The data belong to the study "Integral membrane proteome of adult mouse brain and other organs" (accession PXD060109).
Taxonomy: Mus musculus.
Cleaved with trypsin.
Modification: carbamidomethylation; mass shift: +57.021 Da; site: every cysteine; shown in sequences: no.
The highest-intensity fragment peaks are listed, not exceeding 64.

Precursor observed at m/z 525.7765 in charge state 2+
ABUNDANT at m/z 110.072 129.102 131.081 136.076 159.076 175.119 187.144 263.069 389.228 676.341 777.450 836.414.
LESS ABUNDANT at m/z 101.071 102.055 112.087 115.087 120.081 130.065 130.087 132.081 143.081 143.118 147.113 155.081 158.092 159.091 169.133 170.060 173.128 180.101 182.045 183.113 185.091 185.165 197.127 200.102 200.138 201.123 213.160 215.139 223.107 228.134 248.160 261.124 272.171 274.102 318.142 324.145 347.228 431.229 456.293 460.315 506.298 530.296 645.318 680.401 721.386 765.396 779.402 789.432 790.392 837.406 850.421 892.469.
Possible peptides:
1. SADPGYLVTK 99%
Mods: none
Precursor error: -0.8 ppm
Explained intensity: 36%
Backbone bonds with an ion: 7 of 9
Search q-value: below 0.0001
Measured neutral mass: 1049.538 Da
Interpreted peaks: y1-H2O 129.10, y1-NH3 130.09, a2 131.08, imm(Y) 136.08, y1 147.11, b2 159.08, y2 248.16, b3 274.10, internal PGY 318.14, y3 347.23, y7 2+ 389.23, internal PGYL 431.23, y4 460.32, internal PGYLV 530.30, y6 680.40, y7 777.45, y8 892.47